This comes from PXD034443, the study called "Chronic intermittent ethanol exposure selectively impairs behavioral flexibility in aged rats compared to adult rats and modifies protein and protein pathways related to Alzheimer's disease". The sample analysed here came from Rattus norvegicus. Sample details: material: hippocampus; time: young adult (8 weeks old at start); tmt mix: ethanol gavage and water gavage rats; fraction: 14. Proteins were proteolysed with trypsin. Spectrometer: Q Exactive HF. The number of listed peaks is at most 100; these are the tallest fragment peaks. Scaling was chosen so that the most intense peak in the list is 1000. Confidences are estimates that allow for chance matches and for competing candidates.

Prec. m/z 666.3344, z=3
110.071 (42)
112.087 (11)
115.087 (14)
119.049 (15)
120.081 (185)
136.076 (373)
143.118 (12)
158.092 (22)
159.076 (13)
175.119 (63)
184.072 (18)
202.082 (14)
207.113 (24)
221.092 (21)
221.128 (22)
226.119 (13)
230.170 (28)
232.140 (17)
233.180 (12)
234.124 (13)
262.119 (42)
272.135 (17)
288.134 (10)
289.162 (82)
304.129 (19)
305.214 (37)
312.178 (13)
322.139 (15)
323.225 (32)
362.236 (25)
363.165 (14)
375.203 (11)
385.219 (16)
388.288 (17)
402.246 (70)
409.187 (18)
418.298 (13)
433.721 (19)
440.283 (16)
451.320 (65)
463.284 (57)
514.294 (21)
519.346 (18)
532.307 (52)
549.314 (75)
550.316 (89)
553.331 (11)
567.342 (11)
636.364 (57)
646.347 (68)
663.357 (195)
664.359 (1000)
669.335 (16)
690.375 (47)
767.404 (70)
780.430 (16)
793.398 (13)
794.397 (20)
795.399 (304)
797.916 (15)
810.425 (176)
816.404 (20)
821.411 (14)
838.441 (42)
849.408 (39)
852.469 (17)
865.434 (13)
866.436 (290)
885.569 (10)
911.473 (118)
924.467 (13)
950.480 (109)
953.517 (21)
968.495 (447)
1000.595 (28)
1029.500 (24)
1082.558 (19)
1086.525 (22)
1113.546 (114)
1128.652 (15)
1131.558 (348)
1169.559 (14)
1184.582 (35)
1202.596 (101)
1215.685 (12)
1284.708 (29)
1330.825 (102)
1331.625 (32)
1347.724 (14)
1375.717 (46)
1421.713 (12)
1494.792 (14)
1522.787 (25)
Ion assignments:
175.119,y1 +R
232.140,y2 +G
289.162,y3 +G
402.246,y4 +L
549.314,y5 +F
663.357,y6 +N
810.425,y7 +F
911.473,y8 +T
968.495,y9 +G
1131.558,y10 +Y
1202.596,y11 +A
362.236,b1 +(tmtpro)-G
463.284,b2 +T
550.316,b3 +S
664.359,b4 +N
795.399,b5 +M
866.436,b6 +A
1029.500,b7 +Y
1086.525,b8 +G
158.092,y1-NH3
272.135,y3-NH3
385.219,y4-NH3
793.398,y7-NH3
950.480,y9-H2O
1113.546,y10-H2O
1184.582,y11-H2O
532.307,b3-H2O
646.347,b4-H2O
849.408,b6-NH3
1169.559,b9-H2O
636.364,a4
767.404,a5
838.441,a6
159.076,internal GT
184.072,internal SN-H2O
202.082,internal SN
221.092,internal YG
234.124,internal FN-CO
262.119,internal FN
304.129,internal YGT-H2O
322.139,internal YGT
363.165,internal TFN
375.203,internal NFL
409.187,internal FNF
112.087,imm R-NH3
120.081,imm F
136.076,imm Y
305.214,intact tag
Peptide: (tmtpro)-GTSNMAYGTFNFLGGR (confident, 99%)
Mods: a TMTpro tag on the N-terminus | Elemental formula: C82[13C]7H134N22[15N]2O26S | Calculated mass: 1995.9797 Da | Precursor error: +0.8 ppm | Backbone bonds with an ion: 15 of 15 | Protein: Netrin receptor UNC5A (Unc5a, O08721) | Position in protein: 494-509 | Protein's organism: Rattus norvegicus | Precursor neutral mass: 1995.981 Da | Residues whose order the peaks leave open: none